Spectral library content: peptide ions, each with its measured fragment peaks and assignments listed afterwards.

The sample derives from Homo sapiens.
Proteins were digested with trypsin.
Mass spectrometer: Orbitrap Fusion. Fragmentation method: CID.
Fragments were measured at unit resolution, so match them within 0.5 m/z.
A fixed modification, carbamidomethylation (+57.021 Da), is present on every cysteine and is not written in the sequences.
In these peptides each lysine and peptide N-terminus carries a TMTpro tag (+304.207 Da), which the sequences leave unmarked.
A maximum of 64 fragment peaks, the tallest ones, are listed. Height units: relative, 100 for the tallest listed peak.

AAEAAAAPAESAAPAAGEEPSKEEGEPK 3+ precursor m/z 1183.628
548.40 [31.0] y2
576.38 [9.9] b3
647.44 [8.1] b4
718.48 [34.3] b5
734.54 [8.7] y4
789.50 [29.0] b6
790.43 [7.9] b6 M+1
805.02 [28.2]
859.75 [14.5]
860.57 [100.0] b7
861.62 [15.6] b7 M+1
863.60 [5.4] y5
869.63 [8.4] y10²⁺
915.64 [97.4]
916.51 [26.1]
917.42 [6.7]
954.30 [8.5]
962.48 [14.7]
992.30 [6.5]
997.93 [11.2]
998.62 [6.2]
1061.73 [7.4]
1073.43 [7.5]
1082.18 [90.6] y15²⁺
1083.35 [9.6]
1106.87 [8.2]
1108.64 [6.3] y16-H2O²⁺
1117.62 [33.6] y16²⁺
1119.70 [5.0]
1153.17 [5.9] y17²⁺
1157.64 [11.2] b10
1252.14 [5.1] y19-H2O²⁺
1261.41 [4.9] y19²⁺
1315.82 [12.6] b12
1336.38 [5.1] y21-H2O²⁺
1344.60 [7.7]
1345.45 [74.4] y21²⁺
1346.52 [4.9]
1380.99 [23.9] y22²⁺
1386.78 [37.1] b13
1387.89 [13.0] b13 M+1
1408.46 [10.5] b24²⁺
1416.64 [11.2] y23²⁺
1449.89 [6.4]
1452.33 [8.7]
1487.72 [10.4] y25²⁺
1501.40 [43.7] b26²⁺
1587.84 [5.5]
1608.95 [15.0] y9
1609.94 [5.2] y9 M+1
1625.98 [4.6] b16
1660.65 [11.1]
1686.79 [6.2]
1687.82 [6.7]
1688.88 [5.5]
1695.65 [16.9]
1696.64 [10.0]
1697.60 [21.2]
1698.54 [6.1]
1719.95 [5.6] y10-H2O
1829.95 [8.4]
1923.87 [4.7]
1940.99 [9.2] b19
1942.11 [4.7] b19 M+1
Conf.: very high

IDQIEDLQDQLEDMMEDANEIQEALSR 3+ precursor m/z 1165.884
375.22 [10.2] y3
418.30 [10.2] b1
446.31 [12.0] y4
575.37 [13.6] y5
661.41 [8.2] b3
685.40 [8.9] y6-H2O
703.37 [38.7] y6
704.35 [17.7] y6 M+1
774.56 [19.6] b4
808.48 [29.2] b11²⁺
809.08 [20.5]
816.50 [35.7] y7
817.48 [14.1] y7 M+1
873.15 [12.9] b12²⁺
903.62 [26.6] b5
930.47 [26.9] b13²⁺
931.08 [27.6]
945.57 [22.6] y8
946.58 [8.4] y8 M+1
996.21 [29.5] b14²⁺
997.23 [8.1]
1018.61 [19.9] b6
1059.62 [48.1] y9
1060.63 [23.0] y9 M+1
1061.79 [21.6]
1126.29 [11.4] b16²⁺
1130.61 [22.4] y10
1131.65 [49.6] b7
1132.67 [16.3] b7 M+1
1154.46 [9.4]
1178.62 [8.5]
1219.31 [14.6] b18²⁺
1245.69 [52.4] y11
1246.68 [29.3] y11 M+1
1259.73 [53.9] b8
1260.71 [24.4] b8 M+1
1331.87 [13.4] b20-H2O²⁺
1340.90 [100.0] b20²⁺
1341.70 [28.4]
1374.73 [52.6] y12 or b9
1375.68 [28.0]
1388.87 [11.5]
1397.42 [23.3] b21²⁺
1398.28 [11.0]
1502.83 [26.5] b10
1503.79 [14.9] b10 M+1
1505.69 [21.3] y13
1506.66 [14.6] y13 M+1
1526.06 [34.2] b23²⁺
1526.84 [10.2]
1561.57 [41.3] b24²⁺
1562.37 [16.5]
1615.91 [20.3] b11
1616.88 [15.1] b11 M+1
1618.11 [37.3] b25²⁺
1618.87 [19.3]
1652.72 [9.0]
1661.60 [10.5] b26²⁺
1744.92 [17.8] b12
1745.98 [11.4] b12 M+1
1751.75 [8.6] y15
1859.93 [8.8] b13
1990.91 [11.4] b14
1991.92 [11.2] b14 M+1
Conf.: very high

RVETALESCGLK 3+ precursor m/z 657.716
431.37 [6.4]
451.32 [38.5] y1
452.29 [11.7] y1 M+1
487.95 [5.9] b6²⁺
494.05 [4.6]
538.74 [5.9]
548.01 [5.4]
552.56 [35.7] b7²⁺
564.46 [10.0] y2
565.39 [6.9]
577.74 [5.6]
579.31 [4.5]
581.55 [6.0]
582.93 [4.7]
587.00 [4.6]
596.07 [11.1] b8²⁺
600.71 [5.2]
604.40 [4.7]
605.39 [12.1]
608.34 [4.8]
620.63 [4.8]
621.49 [35.0] y3
622.59 [15.6] y3 M+1
623.44 [4.9]
625.61 [6.9]
627.37 [9.4]
630.42 [12.7]
632.24 [7.2]
635.26 [7.2]
635.86 [25.6]
637.29 [16.1]
639.65 [6.0]
640.59 [18.7]
641.85 [4.4]
643.02 [13.7]
643.87 [5.8]
645.88 [12.7]
646.91 [6.4]
649.19 [10.7]
651.85 [28.8] precursor-H2O³⁺
676.23 [9.5] b9²⁺
704.49 [21.6] b10²⁺
760.00 [4.9]
761.12 [36.5] b11²⁺
762.02 [5.0]
781.53 [8.2] y4
782.38 [4.9] y4 M+1
784.00 [9.0]
796.98 [5.0]
844.51 [5.1] b5-NH3
868.57 [14.6] y5
871.84 [19.4]
872.66 [7.5]
898.93 [6.3]
899.85 [4.8]
900.75 [7.5]
905.74 [6.0]
906.84 [50.8]
907.88 [63.1]
908.77 [100.0]
909.74 [23.5]
974.69 [4.6] b6
997.55 [4.7] y6
1103.78 [6.7] b7
Conf.: very high

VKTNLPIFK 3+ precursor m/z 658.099
451.26 [27.3] y1
512.98 [14.1]
524.17 [16.7]
526.45 [46.6] b4²⁺
548.39 [15.4]
550.23 [13.0]
551.33 [12.2]
569.02 [34.8] y7²⁺
581.56 [11.9]
582.76 [100.0] b5²⁺
583.45 [42.8]
598.49 [24.4] y2
605.26 [19.4]
616.58 [20.0]
620.32 [15.6]
621.62 [19.1]
622.46 [14.8]
624.51 [17.4]
625.44 [14.4]
627.51 [17.9]
629.25 [24.5]
630.57 [15.7]
631.55 [14.7]
633.25 [19.0]
635.62 [15.1]
636.60 [33.4]
637.65 [22.8]
638.50 [25.7]
639.63 [14.1]
640.33 [34.4]
641.16 [19.6]
642.17 [20.4]
643.19 [15.5]
644.11 [13.9]
645.95 [24.7]
647.03 [45.2]
649.33 [54.4]
650.56 [31.3]
651.76 [45.7]
652.50 [13.2]
688.20 [17.8] b7²⁺
690.09 [13.5]
695.21 [16.9]
703.88 [12.0]
707.48 [18.8]
718.74 [14.9]
720.44 [16.0]
728.77 [13.2]
740.52 [15.2]
758.44 [20.2]
782.06 [15.4]
783.20 [30.2]
785.14 [16.9] y8²⁺
803.23 [15.8]
808.60 [62.2] y4 or a2
809.63 [30.7]
824.54 [15.8]
825.34 [12.6]
906.41 [15.2]
907.33 [68.7]
908.40 [73.8]
909.38 [78.0]
910.14 [36.4]
921.59 [12.7] y5
Conf.: very high

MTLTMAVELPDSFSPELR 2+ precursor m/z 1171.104
537.25 [16.0] b2
650.41 [17.7] b3
707.78 [19.2]
708.67 [31.8]
751.41 [19.0] b4
835.45 [86.4] y7
836.47 [37.3] y7 M+1
851.09 [72.3]
864.50 [23.2] b5-H2O
882.43 [18.3] b5
953.59 [51.9] b6 or y17²⁺
954.51 [25.2]
961.11 [16.2]
977.95 [20.3]
1047.58 [97.6] y9
1048.61 [71.7] y9 M+1
1049.62 [21.9]
1052.60 [73.1] b7
1053.66 [50.2] b7 M+1
1073.51 [18.3]
1100.73 [27.1]
1109.06 [17.2]
1118.45 [100.0]
1129.69 [21.6]
1137.04 [55.5]
1138.17 [21.9]
1139.04 [18.6]
1144.65 [22.1]
1146.57 [25.4]
1150.20 [30.4]
1151.47 [17.2]
1153.51 [22.8]
1159.36 [20.6]
1160.61 [32.3] y10
1161.64 [26.5] y10 M+1
1162.59 [18.2]
1181.64 [58.0] b8
1182.66 [35.8] b8 M+1
1185.94 [17.7]
1190.64 [16.2]
1234.31 [23.9]
1235.16 [26.0]
1239.51 [16.8]
1277.80 [17.0]
1286.14 [16.4]
1289.65 [57.1] y11
1290.68 [30.7] y11 M+1
1291.54 [16.3]
1294.74 [58.8] b9
1295.76 [62.2]
1309.83 [21.2]
1388.73 [30.0] y12
1389.68 [26.0] y12 M+1
1419.49 [16.4]
1459.75 [29.0] y13
1460.86 [22.7] y13 M+1
1507.92 [21.8]
1590.82 [18.9] y14
1591.87 [20.4] y14 M+1
1635.21 [17.1]
1651.80 [25.1]
1691.83 [28.9] y15
1692.89 [25.8] y15 M+1
1907.00 [21.7] b15-H2O
Conf.: very high

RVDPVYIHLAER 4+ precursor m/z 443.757
169.16 [1.4]
175.09 [1.6]
197.11 [1.9]
302.14 [1.4]
304.14 [1.3]
313.23 [6.7] y5²⁺
338.28 [100.0] b3²⁺
339.25 [4.0]
360.15 [2.0]
370.03 [1.0]
375.21 [8.8] y3
376.23 [1.3] y3 M+1
414.36 [1.5]
419.58 [1.7]
429.05 [21.6] b8³⁺
435.06 [1.3]
436.27 [2.1] b5²⁺
437.09 [1.3]
451.46 [3.5] y7²⁺
466.76 [3.0]
488.31 [15.7] y4
489.29 [3.4] y4 M+1
490.22 [1.5]
517.72 [10.2] b6²⁺
518.39 [6.5]
533.43 [3.8]
538.24 [1.3]
539.36 [2.3]
540.15 [1.8]
549.32 [37.6] y9²⁺
549.98 [23.8]
560.45 [2.0] b2
574.39 [19.1] b7²⁺
575.00 [13.8]
625.32 [6.3] y5
626.38 [2.0] y5 M+1
642.89 [3.9] b8²⁺
643.56 [2.3]
738.52 [2.0]
901.58 [3.8] y7
902.52 [1.6] y7 M+1
Conf.: very high